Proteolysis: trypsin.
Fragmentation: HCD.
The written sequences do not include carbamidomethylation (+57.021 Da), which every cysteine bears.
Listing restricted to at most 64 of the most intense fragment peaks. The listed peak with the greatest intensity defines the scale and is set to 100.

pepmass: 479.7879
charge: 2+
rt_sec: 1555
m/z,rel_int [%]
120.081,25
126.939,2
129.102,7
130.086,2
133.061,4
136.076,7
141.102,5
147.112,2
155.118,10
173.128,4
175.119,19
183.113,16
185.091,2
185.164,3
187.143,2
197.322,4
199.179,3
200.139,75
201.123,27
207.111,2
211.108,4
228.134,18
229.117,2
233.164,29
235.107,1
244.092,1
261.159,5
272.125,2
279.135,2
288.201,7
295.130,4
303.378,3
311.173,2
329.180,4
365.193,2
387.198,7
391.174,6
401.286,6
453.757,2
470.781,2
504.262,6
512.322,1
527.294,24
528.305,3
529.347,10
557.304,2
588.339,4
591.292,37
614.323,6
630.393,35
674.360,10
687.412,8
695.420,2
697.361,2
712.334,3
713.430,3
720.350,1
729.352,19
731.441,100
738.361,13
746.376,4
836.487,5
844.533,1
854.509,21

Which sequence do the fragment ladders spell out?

The precursor is at m/z 479.7879, its charge is 2+, and its neutral mass is 957.561 Da.

Starting from water plus a proton (19.018), the y series reads from the C-terminus:
y1 175.119: +156.101 = R
y2 288.201: +113.082 = L/I
y3 401.286: +113.085 = L/I
y4 529.347: +128.061 = Q
y5 630.393: +101.046 = T
y6 731.441: +101.048 = T
y7 844.533: +113.092 = L/I
Interval from the last y ion to the full peptide (MH+): 114.04 = N

With a proton (1.007) as the starting point, the b ladder from the N-terminus reads:
b2 228.134: +227.127 = a gap that may be A + R, or L/I + N, or Q + V (this step gives no order)
b3 329.180: +101.046 = T

Spectrum assigned to NLTTQIIR (calc. 957.561 Da). These steps cannot tell L from I.

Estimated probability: 0.99
Labelled peaks: 731.441: y6+, 200.139: a2+, 630.393: y5+, 175.119: y1+, 228.134: b2+, 529.347: y4+, 288.201: y2+, 401.286: y3+, 211.108: b2-NH3+, 329.180: b3+, 713.430: y6-H2O+, 470.781: precursor-H2O++, 311.173: b3-H2O+, 844.533: y7+, 512.322: y4-NH3+